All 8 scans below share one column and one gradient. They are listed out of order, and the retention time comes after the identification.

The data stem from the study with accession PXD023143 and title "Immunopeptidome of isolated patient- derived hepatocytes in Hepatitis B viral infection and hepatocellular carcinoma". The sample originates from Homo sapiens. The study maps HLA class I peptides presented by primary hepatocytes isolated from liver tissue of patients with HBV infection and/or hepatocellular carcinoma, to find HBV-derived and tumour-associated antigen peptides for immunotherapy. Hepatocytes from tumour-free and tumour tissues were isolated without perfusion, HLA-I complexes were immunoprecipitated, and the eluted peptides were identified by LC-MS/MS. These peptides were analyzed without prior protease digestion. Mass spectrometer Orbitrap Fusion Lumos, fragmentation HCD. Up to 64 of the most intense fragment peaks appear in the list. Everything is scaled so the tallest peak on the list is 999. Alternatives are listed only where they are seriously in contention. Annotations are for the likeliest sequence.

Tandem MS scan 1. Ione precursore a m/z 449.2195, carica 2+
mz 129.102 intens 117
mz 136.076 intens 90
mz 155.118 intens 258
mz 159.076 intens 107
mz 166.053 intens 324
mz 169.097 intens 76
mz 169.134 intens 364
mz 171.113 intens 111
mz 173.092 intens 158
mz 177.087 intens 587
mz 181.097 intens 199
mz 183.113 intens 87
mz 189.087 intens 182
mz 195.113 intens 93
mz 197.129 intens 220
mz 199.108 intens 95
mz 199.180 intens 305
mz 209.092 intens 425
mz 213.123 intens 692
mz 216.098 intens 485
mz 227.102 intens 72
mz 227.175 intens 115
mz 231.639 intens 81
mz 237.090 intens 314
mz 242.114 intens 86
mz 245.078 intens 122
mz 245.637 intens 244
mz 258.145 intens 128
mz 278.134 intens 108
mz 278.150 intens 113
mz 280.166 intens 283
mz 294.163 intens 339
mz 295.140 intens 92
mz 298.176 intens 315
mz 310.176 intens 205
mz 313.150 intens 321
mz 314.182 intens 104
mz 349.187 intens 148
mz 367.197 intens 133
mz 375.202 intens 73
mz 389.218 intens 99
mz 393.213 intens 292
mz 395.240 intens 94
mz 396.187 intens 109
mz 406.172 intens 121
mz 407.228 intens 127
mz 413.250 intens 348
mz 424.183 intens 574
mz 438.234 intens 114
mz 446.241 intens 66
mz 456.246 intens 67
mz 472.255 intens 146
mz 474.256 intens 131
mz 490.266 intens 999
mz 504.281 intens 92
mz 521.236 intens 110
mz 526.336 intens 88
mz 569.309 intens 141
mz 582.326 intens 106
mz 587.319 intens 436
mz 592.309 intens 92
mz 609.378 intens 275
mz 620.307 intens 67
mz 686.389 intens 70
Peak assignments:
y2 +SA 177.087
y3 +T 278.134
y5 +PV 474.256
b2 +(-17.03)-QP 209.092
b4 +SQ 424.183
b5 +P 521.236
b6 +V 620.307
y2-H2O 159.076
y5-H2O 456.246
b4-H2O 406.172
a2 181.097
a4 396.187
a6 592.309
Hits:
1) (-17.03)-QPSQPVTSA [secure]
Retention time: 43.3 min

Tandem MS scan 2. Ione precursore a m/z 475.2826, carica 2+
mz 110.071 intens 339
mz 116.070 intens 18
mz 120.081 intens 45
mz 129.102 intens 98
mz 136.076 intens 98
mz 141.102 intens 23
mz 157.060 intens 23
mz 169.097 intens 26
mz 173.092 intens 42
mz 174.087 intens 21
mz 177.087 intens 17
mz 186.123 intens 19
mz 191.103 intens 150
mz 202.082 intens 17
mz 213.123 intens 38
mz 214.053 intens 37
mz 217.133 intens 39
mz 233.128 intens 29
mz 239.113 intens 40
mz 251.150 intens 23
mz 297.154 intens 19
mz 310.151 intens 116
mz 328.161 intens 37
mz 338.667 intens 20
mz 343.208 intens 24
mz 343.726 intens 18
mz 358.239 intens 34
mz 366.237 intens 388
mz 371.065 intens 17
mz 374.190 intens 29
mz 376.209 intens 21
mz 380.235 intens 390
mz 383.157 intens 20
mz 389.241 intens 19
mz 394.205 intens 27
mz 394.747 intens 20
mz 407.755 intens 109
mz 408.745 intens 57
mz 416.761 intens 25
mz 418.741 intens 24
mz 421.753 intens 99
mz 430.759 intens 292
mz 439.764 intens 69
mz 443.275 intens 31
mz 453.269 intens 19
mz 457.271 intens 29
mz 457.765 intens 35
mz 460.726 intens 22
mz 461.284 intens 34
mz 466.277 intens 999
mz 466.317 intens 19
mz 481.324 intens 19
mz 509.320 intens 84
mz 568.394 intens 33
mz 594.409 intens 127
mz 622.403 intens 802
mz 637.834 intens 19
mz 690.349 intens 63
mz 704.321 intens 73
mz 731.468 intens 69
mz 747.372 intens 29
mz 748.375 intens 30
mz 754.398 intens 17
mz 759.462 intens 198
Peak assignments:
y2 +TA 191.103
y3 +H 328.161
y8++ 439.764
b2 +AP 169.097
b5 +RIA 509.320
b6 +L 622.403
b7 +H 759.462
b7++ 380.235
b8++ +T 430.759
y2-H2O 173.092
y3-H2O 310.151
b8-H2O++ 421.753
a2 141.102
a5 481.324
a6 594.409
a7 731.468
precursor-H2O++ 466.277
int HT 239.113
int LH 251.150
Imm-H 110.071
Hits:
1) APRIALHTA [secure]
Retention time: 36.5 min

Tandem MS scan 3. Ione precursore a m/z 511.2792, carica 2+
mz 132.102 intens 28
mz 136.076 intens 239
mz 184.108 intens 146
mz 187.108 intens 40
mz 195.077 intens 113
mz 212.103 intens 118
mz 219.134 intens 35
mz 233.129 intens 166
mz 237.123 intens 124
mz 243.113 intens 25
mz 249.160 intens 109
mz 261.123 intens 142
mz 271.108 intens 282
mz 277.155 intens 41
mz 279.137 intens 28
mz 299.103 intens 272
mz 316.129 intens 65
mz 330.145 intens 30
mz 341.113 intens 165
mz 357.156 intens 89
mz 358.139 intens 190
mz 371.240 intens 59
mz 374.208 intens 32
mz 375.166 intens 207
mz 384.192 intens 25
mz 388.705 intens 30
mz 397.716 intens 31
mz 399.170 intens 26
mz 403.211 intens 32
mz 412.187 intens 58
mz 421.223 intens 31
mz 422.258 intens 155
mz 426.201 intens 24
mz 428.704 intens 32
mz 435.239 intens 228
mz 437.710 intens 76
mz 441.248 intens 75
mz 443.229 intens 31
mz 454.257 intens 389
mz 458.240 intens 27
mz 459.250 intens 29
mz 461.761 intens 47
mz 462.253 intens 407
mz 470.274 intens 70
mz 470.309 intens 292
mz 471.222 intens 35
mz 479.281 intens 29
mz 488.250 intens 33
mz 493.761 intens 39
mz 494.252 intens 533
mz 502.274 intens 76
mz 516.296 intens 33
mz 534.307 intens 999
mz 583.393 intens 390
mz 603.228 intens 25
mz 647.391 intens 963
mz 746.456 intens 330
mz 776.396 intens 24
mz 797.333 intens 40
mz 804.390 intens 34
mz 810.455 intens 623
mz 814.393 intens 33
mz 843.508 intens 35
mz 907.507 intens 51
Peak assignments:
y1 +I 132.102
y2 +M(+15.99) 279.137
y3 +R 435.239
y4 +V 534.307
y5 +I 647.391
y6 +Y 810.455
y7 +P 907.507
y7++ 454.257
b2 +NP 212.103
b3 +Y 375.166
b4 +I 488.250
y3-CH4SO 371.240
y4-CH4SO 470.309
y4-H2O 516.296
y5-CH4SO 583.393
y6-CH4SO 746.456
y7-CH4SO 843.508
y7-CH4SO++ 422.258
b2-NH3 195.077
b3-H2O 357.156
b3-NH3 358.139
b4-NH3 471.222
a2 184.108
precursor-CH4SO++ 479.281
precursor-H2O++ 502.274
int PY-CO 233.129
int YI-CO 249.160
int PY 261.123
int YI 277.155
int PYI 374.208
int VRM(+15.99) 403.211
Imm-Y 136.076
Hits:
1) NPYIVRM(+15.99)I [secure]
Retention time: 54.3 min

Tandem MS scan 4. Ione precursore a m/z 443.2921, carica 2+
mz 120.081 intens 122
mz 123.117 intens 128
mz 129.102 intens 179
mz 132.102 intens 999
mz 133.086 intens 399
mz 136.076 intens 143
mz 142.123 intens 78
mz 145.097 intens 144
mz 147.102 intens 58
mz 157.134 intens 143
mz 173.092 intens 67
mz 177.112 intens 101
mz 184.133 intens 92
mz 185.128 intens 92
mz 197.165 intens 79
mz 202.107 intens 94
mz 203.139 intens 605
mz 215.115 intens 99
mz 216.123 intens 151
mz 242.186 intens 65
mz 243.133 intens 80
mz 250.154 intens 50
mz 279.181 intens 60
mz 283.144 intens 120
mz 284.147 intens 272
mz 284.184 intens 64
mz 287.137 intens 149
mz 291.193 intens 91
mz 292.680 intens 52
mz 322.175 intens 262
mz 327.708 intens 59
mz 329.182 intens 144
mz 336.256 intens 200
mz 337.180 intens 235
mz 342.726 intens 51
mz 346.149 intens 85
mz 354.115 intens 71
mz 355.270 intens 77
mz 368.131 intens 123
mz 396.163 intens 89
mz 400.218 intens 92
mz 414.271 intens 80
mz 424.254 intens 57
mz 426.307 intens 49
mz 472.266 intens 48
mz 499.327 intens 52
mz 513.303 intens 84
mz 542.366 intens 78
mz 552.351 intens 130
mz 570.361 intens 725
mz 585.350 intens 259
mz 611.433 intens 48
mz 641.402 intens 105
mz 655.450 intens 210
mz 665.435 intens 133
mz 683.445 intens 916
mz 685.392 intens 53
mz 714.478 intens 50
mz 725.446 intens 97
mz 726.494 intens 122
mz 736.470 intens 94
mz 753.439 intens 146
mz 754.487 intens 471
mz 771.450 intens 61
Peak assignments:
y1 +L 132.102
y2 +A 203.139
b2 +KL 242.186
b3 +L 355.270
b5 +GS 499.327
b6 +A 570.361
b7 +L 683.445
b8 +A 754.487
y2-H2O 185.128
y6-H2O 513.303
b6-H2O 552.351
b7-H2O 665.435
b8-H2O 736.470
a6 542.366
a7 655.450
int LGSA 329.182
Hits:
1) KLLGSALAL [secure]
Retention time: 69.1 min

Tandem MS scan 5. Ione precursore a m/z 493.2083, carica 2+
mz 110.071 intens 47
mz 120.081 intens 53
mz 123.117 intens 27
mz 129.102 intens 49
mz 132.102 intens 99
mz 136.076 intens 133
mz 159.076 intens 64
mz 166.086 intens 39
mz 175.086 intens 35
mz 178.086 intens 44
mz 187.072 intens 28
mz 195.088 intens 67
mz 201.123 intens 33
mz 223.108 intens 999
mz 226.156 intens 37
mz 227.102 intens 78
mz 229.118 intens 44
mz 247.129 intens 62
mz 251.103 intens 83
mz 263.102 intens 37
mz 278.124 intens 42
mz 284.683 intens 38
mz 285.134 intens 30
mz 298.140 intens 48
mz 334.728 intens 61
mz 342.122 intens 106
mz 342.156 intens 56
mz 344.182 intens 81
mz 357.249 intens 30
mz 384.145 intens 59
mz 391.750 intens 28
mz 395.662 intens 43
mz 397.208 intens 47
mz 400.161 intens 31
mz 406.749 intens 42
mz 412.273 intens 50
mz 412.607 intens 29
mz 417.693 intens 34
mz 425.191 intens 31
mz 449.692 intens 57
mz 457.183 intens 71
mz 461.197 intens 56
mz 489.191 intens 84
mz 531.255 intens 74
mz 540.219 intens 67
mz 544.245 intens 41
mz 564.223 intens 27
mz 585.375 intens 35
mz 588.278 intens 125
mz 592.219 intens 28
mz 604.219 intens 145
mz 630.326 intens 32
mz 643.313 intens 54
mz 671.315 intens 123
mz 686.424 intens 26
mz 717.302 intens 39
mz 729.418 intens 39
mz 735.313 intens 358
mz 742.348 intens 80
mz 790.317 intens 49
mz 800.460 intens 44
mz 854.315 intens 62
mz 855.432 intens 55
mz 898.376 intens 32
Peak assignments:
y1 +L 132.102
y2 +D 247.129
y4 +HF 531.255
y5 +G 588.278
y6 +M(+15.99) 735.313
y7 +Y 898.376
y7++ 449.692
b2 +SY 251.103
b5 +M(+15.99)GH 592.219
b7 +FD 854.315
y2-H2O 229.118
y6-CH4SO 671.315
y6-H2O 717.302
y7-CH4SO++ 417.693
b7-CH4SO 790.317
a2 223.108
a5 564.223
int GH 195.088
int FD 263.102
int HF 285.134
int M(+15.99)GH 342.122
int GHF 342.156
int HFD 400.161
int GHFD 457.183
int M(+15.99)GHF 489.191
Imm-H 110.071
Imm-F 120.081
Imm-Y 136.076
Hits:
1) SYM(+15.99)GHFDL [secure]
Retention time: 56.7 min

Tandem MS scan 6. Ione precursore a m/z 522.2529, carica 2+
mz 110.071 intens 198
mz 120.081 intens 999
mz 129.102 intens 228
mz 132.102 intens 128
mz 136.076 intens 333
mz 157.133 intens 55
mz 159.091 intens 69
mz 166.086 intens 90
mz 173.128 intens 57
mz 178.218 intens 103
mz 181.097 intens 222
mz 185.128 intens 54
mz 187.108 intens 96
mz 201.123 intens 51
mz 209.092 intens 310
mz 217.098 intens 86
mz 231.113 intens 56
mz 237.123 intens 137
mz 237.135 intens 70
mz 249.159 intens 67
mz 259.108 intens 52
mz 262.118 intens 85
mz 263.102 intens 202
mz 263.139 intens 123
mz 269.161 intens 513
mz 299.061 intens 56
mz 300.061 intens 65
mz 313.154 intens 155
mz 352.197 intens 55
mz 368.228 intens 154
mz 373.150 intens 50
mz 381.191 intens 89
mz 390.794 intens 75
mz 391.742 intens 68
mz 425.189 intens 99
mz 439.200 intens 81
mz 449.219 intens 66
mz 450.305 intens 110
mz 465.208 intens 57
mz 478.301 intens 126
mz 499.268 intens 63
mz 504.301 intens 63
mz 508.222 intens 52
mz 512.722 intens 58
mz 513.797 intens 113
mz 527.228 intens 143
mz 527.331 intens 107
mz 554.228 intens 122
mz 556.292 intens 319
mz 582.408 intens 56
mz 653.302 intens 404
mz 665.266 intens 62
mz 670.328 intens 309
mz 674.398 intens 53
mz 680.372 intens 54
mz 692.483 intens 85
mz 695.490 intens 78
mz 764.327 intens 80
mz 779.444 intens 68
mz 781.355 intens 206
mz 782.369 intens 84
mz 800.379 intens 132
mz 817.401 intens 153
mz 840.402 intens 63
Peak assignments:
y1 +I 132.102
y2 +H 269.161
y3 +V 368.228
y4 +M 499.268
y5 +G 556.292
y6 +N 670.328
y7 +F 817.401
y6-NH3 653.302
y7-NH3 800.379
y8-NH3++ 449.219
b2-H2O 209.092
b5-H2O 527.228
int VH 237.135
int FN 262.118
Imm-H 110.071
Imm-F 120.081
Hits:
1) EPFNGMVHI [secure]
Retention time: 68.0 min

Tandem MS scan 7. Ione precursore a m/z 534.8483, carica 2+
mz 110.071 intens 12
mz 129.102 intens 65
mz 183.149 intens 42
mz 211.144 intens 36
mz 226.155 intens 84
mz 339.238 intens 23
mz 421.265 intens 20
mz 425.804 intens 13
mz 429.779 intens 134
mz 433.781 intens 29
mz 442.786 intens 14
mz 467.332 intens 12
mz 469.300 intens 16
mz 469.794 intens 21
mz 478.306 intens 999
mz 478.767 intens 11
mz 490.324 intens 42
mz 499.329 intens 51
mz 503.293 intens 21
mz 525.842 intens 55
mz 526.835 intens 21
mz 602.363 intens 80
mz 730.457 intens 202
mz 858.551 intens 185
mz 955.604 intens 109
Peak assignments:
y4 503.293
y5 +V 602.363
y6 +K 730.457
y7 +K 858.551
y7++ 429.779
y8 +P 955.604
y8++ 478.306
b2 +IP 211.144
b3 +K 339.238
b4 +K 467.332
b7++ +VRK 425.804
b8++ +E 490.324
y7-NH3++ 421.265
y8-H2O++ 469.300
y8-NH3++ 469.794
a2 183.149
precursor-H2O++ 525.842
int PK 226.155
Hits:
1) IPKKVRKEA [secure]
Retention time: 17.9 min

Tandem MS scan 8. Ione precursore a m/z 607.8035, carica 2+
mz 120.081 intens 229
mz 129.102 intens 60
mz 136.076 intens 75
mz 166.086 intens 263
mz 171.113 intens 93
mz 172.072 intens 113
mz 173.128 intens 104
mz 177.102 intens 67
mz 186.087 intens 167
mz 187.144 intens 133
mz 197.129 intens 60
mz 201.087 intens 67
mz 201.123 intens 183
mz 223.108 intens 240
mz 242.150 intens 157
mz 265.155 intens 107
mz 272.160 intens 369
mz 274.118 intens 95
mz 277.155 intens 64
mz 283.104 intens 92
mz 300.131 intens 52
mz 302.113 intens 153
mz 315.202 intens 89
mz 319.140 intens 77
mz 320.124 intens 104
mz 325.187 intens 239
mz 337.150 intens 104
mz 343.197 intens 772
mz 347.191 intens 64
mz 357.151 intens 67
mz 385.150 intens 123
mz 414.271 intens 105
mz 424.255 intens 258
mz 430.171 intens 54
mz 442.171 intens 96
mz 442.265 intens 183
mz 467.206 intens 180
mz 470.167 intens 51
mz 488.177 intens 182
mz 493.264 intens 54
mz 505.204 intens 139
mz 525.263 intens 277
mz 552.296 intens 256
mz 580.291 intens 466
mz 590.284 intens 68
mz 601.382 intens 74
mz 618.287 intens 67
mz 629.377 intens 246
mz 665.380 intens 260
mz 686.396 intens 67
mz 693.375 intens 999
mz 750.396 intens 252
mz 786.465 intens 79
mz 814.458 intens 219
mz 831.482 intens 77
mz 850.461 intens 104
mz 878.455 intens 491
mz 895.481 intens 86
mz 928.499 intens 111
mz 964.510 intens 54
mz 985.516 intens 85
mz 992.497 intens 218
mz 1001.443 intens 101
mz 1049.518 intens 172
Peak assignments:
y1 +F 166.086
y2 +G 223.108
y3 +N 337.150
b3 +RYM(+15.99) 467.206
b4 +I 580.291
b5 +L 693.375
b5++ 347.191
b6 +G 750.396
b7 +Q 878.455
b8 +N 992.497
b9 +G 1049.518
b9++ 525.263
y3-H2O 319.140
y3-NH3 320.124
y5-NH3 505.204
y6-NH3 618.287
b5-CH4SO 629.377
b6-CH4SO 686.396
b7-CH4SO 814.458
b8-CH4SO 928.499
b9-CH4SO 985.516
a4 552.296
a5 665.380
a7 850.461
int LG 171.113
int NG 172.072
int GQ 186.087
int GQN 300.131
int GQNG 357.151
Imm-F 120.081
Imm-Y 136.076
Hits:
1) RYM(+15.99)ILGQNGF [secure]
Retention time: 63.5 min